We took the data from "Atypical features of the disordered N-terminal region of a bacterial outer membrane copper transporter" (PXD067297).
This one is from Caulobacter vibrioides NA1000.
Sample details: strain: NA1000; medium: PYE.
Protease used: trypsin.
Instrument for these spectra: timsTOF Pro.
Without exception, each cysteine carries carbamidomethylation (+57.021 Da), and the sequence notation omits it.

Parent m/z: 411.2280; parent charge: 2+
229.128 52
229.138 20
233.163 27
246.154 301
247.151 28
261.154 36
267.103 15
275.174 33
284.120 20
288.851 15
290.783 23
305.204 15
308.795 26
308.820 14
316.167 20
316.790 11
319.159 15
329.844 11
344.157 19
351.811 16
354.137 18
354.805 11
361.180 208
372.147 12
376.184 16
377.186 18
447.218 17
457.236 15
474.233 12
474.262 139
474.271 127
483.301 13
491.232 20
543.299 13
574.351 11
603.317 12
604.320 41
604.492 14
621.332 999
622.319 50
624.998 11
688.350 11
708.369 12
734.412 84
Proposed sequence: SLFLDAR - 99%
Mods: none
Calculated monoisotopic mass: 820.4443 Da
Precursor neutral mass: 820.441 Da
Fragment matches: y(2)-NH3 (229.128), y(2) (246.154), y(3)-NH3 (344.157), y(3) (361.180), int(FLD) (376.184), int(FLDA) (447.218), y(4)-NH3 (457.236), y(4) (474.262), y(5)-H2O (603.317), y(5) (621.332), y(6) (734.412)